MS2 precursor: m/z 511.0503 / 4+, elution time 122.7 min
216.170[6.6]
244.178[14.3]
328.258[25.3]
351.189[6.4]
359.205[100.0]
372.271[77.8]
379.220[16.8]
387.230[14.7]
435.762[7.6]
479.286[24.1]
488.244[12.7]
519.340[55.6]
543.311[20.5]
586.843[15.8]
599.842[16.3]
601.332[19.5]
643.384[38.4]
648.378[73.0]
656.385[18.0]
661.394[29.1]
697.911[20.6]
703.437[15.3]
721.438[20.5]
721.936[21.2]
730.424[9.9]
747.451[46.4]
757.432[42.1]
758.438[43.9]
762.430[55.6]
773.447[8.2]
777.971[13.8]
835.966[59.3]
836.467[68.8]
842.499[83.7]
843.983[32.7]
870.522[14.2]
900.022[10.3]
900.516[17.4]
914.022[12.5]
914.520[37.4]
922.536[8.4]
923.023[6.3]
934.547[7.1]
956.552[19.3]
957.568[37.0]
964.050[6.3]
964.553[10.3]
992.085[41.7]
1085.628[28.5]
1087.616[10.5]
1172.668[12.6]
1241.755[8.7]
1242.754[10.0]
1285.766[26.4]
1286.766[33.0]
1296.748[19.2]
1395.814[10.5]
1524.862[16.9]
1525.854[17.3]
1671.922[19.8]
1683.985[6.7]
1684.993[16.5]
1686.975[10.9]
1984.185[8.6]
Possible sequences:
1. VVRFEVIPQSIRLEDLK 0.99
Monoisotopic mass: 2040.1732 Da | Precursor error: -0.5 ppm | Share of listed intensity explained: 74% | Cleavages seen: 14 of 16 | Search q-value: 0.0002 | From protein: Transmembrane 9 superfamily member 4 (Tm9sf4, Q8BH24) | Protein positions: 205-221 | Observed mass: 2040.172 Da | Residues whose order the peaks leave open: I7-P8
Fragment matches: 359.205 (z3) | 842.499 (c14^2) | 372.271 (c3) | 648.378 (c5) | 836.467 (z14^2+i) | 835.966 (z14^2) | 519.340 (c4) | 762.430 (z13^2) | 747.451 (c6) | 758.438 (z6+1) | 757.432 (z6) | 643.384 (c11^2) | 1286.766 (c11+i) | 1285.766 (c11) | 479.286 (z8^2) | 721.936 (c12^2+i) | 697.911 (z12^2) | 721.438 (c12^2) | 543.311 (z9^2) | 1671.922 (z14+1) | 601.332 (z5) | 956.552 (c16^2) | 1296.748 (z11+1) | 900.516 (c15^2+i) | 1525.854 (z13+1+i) | 1524.862 (z13+1) | 379.220 (z6^2) | 586.843 (c10^2) | 244.178 (z2) | 870.522 (z7) | 777.971 (c13^2) | 488.244 (z4) | 1172.668 (c10) | 914.022 (z15^2) | 1395.814 (z12+1) | 900.022 (c15^2) | 773.447 (y6) | 435.762 (z7^2) | 1683.985 (c14) | 216.170 (c2)

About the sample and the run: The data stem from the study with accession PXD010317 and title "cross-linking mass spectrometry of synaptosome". The origin of the sample is Mus musculus. Sample conditions: run type: fraction series; strain: C57BL/6; material: hippocampus; extract: synaptosome fraction; treatment: DSSO cross-linking; fraction: SCX fraction 19. Enzyme: trypsin. The peptide ions were fragmented by ETD; the mass spectrometer was LTQ Orbitrap Elite.